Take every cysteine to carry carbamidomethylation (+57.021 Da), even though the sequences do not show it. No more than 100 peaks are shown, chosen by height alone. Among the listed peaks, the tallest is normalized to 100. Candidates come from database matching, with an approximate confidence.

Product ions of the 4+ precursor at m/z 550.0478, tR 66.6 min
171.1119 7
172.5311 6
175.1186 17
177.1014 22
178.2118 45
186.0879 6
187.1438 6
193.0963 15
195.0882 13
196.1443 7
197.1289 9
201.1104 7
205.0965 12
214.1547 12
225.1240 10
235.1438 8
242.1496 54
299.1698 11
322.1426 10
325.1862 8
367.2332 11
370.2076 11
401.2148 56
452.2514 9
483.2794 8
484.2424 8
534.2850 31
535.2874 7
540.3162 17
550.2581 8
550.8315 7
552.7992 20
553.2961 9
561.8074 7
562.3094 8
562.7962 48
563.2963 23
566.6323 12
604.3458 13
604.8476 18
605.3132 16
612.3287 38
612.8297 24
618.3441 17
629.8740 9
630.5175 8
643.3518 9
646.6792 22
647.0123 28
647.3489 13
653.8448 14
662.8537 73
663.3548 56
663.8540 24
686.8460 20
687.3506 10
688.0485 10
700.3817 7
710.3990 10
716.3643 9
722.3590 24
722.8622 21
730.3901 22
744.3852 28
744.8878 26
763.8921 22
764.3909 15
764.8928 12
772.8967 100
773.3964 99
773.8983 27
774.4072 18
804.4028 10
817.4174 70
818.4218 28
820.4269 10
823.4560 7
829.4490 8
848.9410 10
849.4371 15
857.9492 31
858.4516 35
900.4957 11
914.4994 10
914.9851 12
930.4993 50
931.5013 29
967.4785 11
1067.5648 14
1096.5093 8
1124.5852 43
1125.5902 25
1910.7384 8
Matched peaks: 171.1119 internal-LG, 175.1186 y1, 195.0882 internal-GH, 201.1104 y3++, 214.1547 a3, 242.1496 b3, 299.1698 internal-QLG, 322.1426 internal-GYT, 370.2076 b4, 401.2148 y3, 534.2850 y8++, 540.3162 b6, 562.7962 y9++, 563.2963 y9++ iso1, 612.3287 y10++, 612.8297 y10++ iso1, 643.3518 y4, 653.8448 y11-H2O++, 662.8537 y11++, 663.3548 y11++ iso1, 663.8540 y11++ iso2, 730.3901 y5, 744.3852 y12++, 744.8878 y12++ iso1, 763.8921 y13-H2O++, 764.3909 y13-H2O++ iso1, 764.8928 y13-H2O++ iso2, 772.8967 y13++, 773.3964 y13++ iso1, 773.8983 y13++ iso2, 817.4174 y6, 818.4218 y6 iso1, 820.4269 y14-H2O++, 848.9410 y15-H2O++, 849.4371 y15-NH3++, 857.9492 y15++, 858.4516 y15++ iso1, 914.4994 y16++, 930.4993 y7, 931.5013 y7 iso1, 1067.5648 y8, 1124.5852 y9, 1125.5902 y9 iso1
Best match: GAIQLGIGYTVGHLSSK(+114.04)PER - 99%
Elemental formula: C96H157N29O30
Calculated monoisotopic mass: 2196.1651 Da
Precursor error: -1.4 ppm
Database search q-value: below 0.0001
Source protein: Phosphatidylinositol 4-phosphate 5-kinase type-1 gamma (PIP5K1C, O60331)
Protein positions: 81-100
Precursor neutral mass: 2196.162 Da

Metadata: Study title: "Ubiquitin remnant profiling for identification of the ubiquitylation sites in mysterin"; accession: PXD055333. Organism(s): Homo sapiens. The sample: strain: HEK293T; material: cells; genotype: mysterin RING finger and RZ finger mutant (H4014N/H4509A) overexpression; extract: K-ε-GG ubiquitin remnant peptide enrichment. Peptides were generated by digestion with trypsin. Fragment spectra were generated by HCD and measured on Orbitrap Fusion Lumos.